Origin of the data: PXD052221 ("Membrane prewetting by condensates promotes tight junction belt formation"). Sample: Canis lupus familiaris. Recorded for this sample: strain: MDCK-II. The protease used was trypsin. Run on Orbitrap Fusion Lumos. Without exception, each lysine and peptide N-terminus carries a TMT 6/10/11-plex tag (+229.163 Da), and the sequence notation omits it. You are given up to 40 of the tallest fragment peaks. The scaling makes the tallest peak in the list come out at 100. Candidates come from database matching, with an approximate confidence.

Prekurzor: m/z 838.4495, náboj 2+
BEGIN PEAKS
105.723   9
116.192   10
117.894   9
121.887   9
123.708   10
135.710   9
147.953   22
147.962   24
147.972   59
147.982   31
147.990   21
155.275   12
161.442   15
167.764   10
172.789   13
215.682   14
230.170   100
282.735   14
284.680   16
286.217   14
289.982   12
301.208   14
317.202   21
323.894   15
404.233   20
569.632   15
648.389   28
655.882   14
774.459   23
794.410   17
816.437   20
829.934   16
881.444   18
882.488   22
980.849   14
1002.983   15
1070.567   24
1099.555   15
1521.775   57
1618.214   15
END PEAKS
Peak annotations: y4 648.389 | y6 882.488 | y8 1070.567 | b1 317.202 | b2 404.233 | b6 794.410 | b7 881.444 | b9 1099.555 | prec-NH3++ 829.934 | intact tag 230.170
Putative peptide: SSTTTSSFANSK - 99%
Monoisotopic mass: 1674.8830 Da
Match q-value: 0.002
Measured neutral mass: 1674.884 Da
Order not shown by the fragments: T5-S6, N10-K12